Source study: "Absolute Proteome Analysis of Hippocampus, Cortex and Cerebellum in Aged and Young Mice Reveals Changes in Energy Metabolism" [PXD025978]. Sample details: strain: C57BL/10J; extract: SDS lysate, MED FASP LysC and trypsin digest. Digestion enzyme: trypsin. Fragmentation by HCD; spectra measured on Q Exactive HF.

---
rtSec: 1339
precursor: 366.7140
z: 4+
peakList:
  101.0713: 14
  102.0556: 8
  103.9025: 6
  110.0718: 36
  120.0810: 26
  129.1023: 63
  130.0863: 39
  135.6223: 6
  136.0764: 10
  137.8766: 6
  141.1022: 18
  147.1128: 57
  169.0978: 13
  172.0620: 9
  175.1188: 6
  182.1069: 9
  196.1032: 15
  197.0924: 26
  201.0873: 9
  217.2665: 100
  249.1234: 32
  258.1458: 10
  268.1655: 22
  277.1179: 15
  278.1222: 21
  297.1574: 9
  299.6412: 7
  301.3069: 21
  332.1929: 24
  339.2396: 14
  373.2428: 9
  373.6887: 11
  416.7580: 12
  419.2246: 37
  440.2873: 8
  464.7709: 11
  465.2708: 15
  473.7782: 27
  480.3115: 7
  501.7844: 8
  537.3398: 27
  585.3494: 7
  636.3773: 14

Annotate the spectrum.
Imm-Q: 101.0713
Imm-H: 110.0718
y(1)-H2O+: 129.1023
y(1)-NH3+: 130.0863
y(1)+: 147.1128
y(2)-NH3+: 258.1458
y(3)+: 332.1929
b(3)+: 339.2396
b(7)++: 373.2428
b(8)++: 416.7580
y(4)+: 419.2246
b(9)-H2O++: 464.7709
b(9)++: 473.7782

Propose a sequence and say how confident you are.
#1 KPLVAVHSNVSGQK	99%

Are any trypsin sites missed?
No missed cleavages.

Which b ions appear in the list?
b3, b7, b8 and b9.

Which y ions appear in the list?
y1, y3 and y4.

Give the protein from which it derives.
Malonyl-CoA-acyl carrier protein transacylase, mitochondrial (Mcat, Q8R3F5), residues 290 to 303.